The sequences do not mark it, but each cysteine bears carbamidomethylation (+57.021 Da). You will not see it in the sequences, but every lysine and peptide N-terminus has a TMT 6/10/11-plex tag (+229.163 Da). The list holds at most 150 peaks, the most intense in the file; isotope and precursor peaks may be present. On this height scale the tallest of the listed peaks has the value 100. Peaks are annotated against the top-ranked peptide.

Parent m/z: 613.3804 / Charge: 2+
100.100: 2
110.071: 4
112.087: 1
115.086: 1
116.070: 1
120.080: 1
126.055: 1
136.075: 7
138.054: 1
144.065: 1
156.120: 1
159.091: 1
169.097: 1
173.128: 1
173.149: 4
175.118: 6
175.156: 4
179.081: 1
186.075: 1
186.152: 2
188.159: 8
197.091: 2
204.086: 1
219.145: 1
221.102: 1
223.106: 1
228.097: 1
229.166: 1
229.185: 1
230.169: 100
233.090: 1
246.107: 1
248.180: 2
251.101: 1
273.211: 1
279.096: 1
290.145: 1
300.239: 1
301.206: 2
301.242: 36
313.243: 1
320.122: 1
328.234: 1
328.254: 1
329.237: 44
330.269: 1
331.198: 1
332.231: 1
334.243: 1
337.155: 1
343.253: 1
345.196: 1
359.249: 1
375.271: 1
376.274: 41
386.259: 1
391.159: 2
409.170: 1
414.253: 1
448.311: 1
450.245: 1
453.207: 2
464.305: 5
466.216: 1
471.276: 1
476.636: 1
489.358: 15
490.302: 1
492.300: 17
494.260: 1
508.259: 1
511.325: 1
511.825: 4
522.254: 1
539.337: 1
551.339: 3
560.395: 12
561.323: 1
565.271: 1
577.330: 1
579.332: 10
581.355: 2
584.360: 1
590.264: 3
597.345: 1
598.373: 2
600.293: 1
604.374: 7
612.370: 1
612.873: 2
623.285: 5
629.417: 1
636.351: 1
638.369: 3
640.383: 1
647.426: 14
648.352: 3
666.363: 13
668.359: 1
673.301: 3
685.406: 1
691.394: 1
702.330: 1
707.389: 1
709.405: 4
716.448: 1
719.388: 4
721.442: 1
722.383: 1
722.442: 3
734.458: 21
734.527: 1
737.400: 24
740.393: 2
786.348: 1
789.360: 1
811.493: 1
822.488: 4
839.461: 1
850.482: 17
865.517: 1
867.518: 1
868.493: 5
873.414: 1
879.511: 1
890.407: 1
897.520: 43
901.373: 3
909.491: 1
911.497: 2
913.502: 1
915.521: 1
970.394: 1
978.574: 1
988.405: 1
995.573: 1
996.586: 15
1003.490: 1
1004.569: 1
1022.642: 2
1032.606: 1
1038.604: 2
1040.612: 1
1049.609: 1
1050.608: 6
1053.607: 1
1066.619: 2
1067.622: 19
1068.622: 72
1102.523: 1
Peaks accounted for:
y1 +K	376.274
y2 +I	489.358
y3 +A	560.395
y4 +S	647.426
y5 +S	734.458
y6 +Y	897.520
b1 +V	329.237
b2 +Y	492.300
b3 +S	579.332
b4 +S	666.363
b5 +A	737.400
b6 +I	850.482
y1-NH3	359.249
y4-H2O	629.417
y5-H2O	716.448
y6-H2O	879.511
b3-H2O	561.323
b4-H2O	648.352
b5-H2O	719.388
a1	301.242
a2	464.305
a3	551.339
a4	638.369
a5	709.405
a6	822.488
p-H2O^2	604.374
internal YS-CO	223.106
internal SSA-H2O	228.097
internal YS-H2O	233.090
internal SSA	246.107
internal YS	251.101
internal YSSA	409.170
imm Y	136.075
whole tag	230.169
Proposed sequence: VYSSAIK (firm)
Mods: only the fixed ones
Calculated monoisotopic mass: 1224.7484 Da
Bond coverage: 6 of 6
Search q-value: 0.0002
Protein match: FAS1 domain-containing protein (NEMVEDRAFT_v1g957, A7SGF8)
Protein positions: 90-96
Order not fixed by the main ion series: none

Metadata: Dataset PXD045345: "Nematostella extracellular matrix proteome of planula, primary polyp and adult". Derived from Nematostella vectensis. Protein cleavage by trypsin. For these measurements the instrument was Q Exactive.